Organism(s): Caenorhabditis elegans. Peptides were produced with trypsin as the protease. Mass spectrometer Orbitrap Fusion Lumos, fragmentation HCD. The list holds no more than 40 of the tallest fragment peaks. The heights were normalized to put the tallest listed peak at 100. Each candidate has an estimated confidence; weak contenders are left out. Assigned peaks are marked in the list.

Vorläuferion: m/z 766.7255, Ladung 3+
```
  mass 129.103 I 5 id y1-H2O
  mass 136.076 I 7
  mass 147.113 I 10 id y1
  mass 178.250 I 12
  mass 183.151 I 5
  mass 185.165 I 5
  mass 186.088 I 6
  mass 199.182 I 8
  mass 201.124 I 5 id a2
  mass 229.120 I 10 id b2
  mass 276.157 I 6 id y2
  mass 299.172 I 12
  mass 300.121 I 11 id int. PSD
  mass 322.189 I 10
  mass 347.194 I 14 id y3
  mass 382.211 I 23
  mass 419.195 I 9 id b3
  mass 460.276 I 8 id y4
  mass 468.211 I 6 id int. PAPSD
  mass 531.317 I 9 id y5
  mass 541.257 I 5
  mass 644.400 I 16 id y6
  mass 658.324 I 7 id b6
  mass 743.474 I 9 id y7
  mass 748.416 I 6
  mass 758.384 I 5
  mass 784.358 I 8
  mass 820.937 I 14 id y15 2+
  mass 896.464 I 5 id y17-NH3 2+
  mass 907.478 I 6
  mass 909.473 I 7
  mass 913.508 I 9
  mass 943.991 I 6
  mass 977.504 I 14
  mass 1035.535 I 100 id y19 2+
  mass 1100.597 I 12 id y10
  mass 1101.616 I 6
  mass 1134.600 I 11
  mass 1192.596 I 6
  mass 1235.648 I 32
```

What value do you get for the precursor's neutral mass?
2297.155 Da, i.e. (m/z − 1.00728) × 3.

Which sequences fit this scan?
{"LDW[+3.9949]APAPSDLQDQNVLALAEK": "90%"}

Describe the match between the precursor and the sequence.
We calculate m/z 766.7253, so the error is +0.3 ppm.

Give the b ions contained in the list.
b2, b3 and b6.

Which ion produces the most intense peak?
The ion y19 2+ gives the peak at m/z 1035.535; it corresponds to the last 19 residues (WAPAPSDLQDQNVLALAEK), charge 2+.

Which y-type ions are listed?
y1, y2, y3, y4, y5, y6, y7, y10, y15 and y19.